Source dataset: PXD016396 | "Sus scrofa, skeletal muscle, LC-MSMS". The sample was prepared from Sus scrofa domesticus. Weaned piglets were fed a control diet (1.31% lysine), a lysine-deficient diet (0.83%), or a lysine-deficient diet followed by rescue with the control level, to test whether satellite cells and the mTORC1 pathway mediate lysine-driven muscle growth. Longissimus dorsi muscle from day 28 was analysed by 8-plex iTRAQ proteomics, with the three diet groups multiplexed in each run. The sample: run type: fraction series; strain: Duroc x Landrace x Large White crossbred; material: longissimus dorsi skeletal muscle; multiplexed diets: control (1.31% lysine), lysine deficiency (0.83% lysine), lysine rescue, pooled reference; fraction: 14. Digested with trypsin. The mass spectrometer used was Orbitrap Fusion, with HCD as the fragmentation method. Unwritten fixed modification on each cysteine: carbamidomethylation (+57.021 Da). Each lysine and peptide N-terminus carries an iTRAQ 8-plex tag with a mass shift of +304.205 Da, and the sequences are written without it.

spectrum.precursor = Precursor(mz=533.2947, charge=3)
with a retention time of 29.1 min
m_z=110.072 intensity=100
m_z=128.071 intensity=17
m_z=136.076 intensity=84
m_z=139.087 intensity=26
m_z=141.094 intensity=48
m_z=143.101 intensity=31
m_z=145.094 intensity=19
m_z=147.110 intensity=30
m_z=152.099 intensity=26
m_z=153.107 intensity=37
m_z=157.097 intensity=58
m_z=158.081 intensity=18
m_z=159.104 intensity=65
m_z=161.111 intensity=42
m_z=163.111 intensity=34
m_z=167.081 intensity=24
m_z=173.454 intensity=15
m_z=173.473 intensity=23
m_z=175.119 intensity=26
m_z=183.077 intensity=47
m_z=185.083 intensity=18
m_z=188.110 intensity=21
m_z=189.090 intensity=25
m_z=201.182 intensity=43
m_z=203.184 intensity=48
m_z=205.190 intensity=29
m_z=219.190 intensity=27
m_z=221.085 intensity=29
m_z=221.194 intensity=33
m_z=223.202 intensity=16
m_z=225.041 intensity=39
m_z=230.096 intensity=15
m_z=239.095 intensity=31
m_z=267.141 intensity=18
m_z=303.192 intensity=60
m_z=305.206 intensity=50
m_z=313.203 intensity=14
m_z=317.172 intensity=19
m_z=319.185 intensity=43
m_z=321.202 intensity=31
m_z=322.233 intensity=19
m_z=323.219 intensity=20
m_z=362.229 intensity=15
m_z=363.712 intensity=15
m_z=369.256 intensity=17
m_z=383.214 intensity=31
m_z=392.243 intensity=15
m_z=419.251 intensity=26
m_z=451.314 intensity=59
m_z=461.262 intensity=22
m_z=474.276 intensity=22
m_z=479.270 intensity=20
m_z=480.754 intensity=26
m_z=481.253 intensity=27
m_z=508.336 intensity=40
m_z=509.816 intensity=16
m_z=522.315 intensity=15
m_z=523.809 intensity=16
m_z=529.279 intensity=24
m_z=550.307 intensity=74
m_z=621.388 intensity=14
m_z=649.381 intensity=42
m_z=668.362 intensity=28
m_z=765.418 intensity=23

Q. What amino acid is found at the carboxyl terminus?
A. Lysine, i.e. K.

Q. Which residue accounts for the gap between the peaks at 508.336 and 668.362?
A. The spacing of 160.026 matches cysteine (C) with carbamidomethylation, whose residue mass is 160.031.

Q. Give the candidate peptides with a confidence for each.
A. SSAVPSPCGK [secure]

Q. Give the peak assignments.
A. y4++ at 383.214, b1 at 392.243, y1 at 451.314, b2-H2O at 461.262, b2 at 479.270, y2 at 508.336, a3 at 522.315, b3 at 550.307, a4 at 621.388, b4 at 649.381, y3 at 668.362, y4 at 765.418

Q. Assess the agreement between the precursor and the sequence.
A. The deviation from the calculated m/z of 533.2991 is -8.3 ppm.

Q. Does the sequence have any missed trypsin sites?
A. Zero.

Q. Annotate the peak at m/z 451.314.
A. For m/z 451.314, the assignment is y1: the last residue (K), charge 1+.

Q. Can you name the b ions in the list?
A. b1, b2, b3 and b4.